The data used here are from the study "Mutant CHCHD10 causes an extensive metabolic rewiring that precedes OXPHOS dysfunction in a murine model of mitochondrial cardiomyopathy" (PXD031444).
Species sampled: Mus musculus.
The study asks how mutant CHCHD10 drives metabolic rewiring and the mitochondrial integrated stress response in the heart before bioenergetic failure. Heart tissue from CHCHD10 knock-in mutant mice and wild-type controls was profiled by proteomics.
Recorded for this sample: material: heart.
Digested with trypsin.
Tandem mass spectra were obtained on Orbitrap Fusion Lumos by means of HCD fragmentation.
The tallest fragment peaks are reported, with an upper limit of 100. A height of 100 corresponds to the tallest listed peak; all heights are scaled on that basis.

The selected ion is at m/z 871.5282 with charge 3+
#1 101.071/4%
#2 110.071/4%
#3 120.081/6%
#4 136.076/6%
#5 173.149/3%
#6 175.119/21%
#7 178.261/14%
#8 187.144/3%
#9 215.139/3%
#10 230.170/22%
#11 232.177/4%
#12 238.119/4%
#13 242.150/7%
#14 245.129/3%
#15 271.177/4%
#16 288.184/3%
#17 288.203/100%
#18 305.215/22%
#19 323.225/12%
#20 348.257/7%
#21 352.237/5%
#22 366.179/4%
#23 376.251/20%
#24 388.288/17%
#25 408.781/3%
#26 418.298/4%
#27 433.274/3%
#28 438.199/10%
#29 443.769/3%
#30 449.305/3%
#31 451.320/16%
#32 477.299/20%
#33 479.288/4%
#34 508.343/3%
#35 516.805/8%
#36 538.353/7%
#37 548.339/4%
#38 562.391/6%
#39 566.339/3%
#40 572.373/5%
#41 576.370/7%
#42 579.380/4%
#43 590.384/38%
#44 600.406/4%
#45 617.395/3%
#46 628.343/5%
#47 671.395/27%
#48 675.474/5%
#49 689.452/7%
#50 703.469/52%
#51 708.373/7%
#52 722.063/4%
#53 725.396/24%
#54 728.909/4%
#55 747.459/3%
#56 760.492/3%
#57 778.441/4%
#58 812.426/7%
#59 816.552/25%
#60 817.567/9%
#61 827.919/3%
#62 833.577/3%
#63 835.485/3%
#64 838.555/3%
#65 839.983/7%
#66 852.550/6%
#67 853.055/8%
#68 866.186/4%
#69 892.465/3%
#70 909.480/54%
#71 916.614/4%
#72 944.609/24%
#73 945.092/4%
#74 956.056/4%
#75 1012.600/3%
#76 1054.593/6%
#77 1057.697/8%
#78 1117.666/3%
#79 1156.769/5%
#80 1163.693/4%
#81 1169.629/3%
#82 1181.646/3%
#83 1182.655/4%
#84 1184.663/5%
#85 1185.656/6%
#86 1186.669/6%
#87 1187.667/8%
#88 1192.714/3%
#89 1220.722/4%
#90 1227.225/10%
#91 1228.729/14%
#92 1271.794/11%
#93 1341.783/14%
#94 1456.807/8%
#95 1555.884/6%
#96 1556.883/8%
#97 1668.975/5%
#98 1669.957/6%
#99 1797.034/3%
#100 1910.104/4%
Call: [TMTpro]-ATLILQIVDK[TMTpro]PSPPQDIR (99%)
Molecular formula: C106[13C]14H204N26[15N]4O33 | Theoretical neutral mass: 2611.5558 Da | Error: +2.7 ppm | Share of listed intensity explained: 66% | Bonds covered: 15 of 17 | Protein match: Myosin-binding protein C, cardiac-type (Mybpc3, O70468) | Location: 1052-1069 | Residues whose order the peaks leave open: P14-D16
Fragment assignments: Imm-Q at 101.071, y(1) at 175.119, TL-CO internal at 187.144, TL internal at 215.139, LQ internal at 242.150, y(2)-NH3 at 271.177, y(2) at 288.203, whole tag at 305.215, a(1) at 348.257, b(1) at 376.251, PPQD internal at 438.199, a(2) at 449.305, b(2) at 477.299, DK[TMTpro] internal at 548.339, a(3) at 562.391, b(3)-H2O at 572.373, b(3) at 590.384, K[TMTpro]PS internal at 617.395, y(5) at 628.343, y(9)++ at 671.395, a(4) at 675.474, b(4) at 703.469, y(6)-NH3 at 708.373, y(6) at 725.396, y(10)++ at 728.909, IVDK[TMTpro] internal at 760.492, y(11)++ at 778.441, y(7) at 812.426, b(5) at 816.552, b(10)++ at 852.550, b(10)++ iso1 at 853.055, y(8) at 909.480, a(6) at 916.614, b(6) at 944.609, b(7) at 1057.697, b(8) at 1156.769, b(9) at 1271.794, y(9) at 1341.783, y(10) at 1456.807, y(11) at 1555.884, y(11) iso1 at 1556.883, y(12) at 1668.975, y(13) at 1797.034, y(14) at 1910.104